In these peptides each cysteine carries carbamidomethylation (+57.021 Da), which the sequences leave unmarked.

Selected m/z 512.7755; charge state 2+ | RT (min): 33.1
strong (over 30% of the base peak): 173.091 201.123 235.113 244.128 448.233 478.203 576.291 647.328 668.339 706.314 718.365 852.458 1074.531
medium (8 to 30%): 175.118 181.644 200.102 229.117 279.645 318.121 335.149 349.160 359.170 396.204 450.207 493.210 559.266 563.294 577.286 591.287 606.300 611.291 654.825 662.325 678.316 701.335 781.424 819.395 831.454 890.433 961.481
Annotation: 173.091 b2; 244.128 b3; 668.339 y5; 781.424 y6; 852.458 y7
Sequence: TAALPNFYK (90%)
Modified residues: none
Molecular formula: C49H73N11O13
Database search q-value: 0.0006
From protein: Phospholipid-transporting ATPase accessory subunit CRF1 (YNR048W, P53740)
Position in protein: 278-286
Measured neutral mass: 1023.536 Da

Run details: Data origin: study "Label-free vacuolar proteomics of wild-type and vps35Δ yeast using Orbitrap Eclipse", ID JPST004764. Origin (species): Saccharomyces cerevisiae. The study asks which proteins, especially retromer cargoes, accumulate in the vacuole when the retromer subunit Vps35 is missing. Vacuoles were isolated from wild-type and vps35 deletion budding yeast grown to stationary phase and compared by label-free proteomics. Recorded for this sample: strain: BY4741; material: isolated vacuoles; genotype: vps35 deletion; time: stationary phase. Digestion of the proteins employed trypsin. The instrument in this experiment was Orbitrap Eclipse; ions were fragmented by HCD.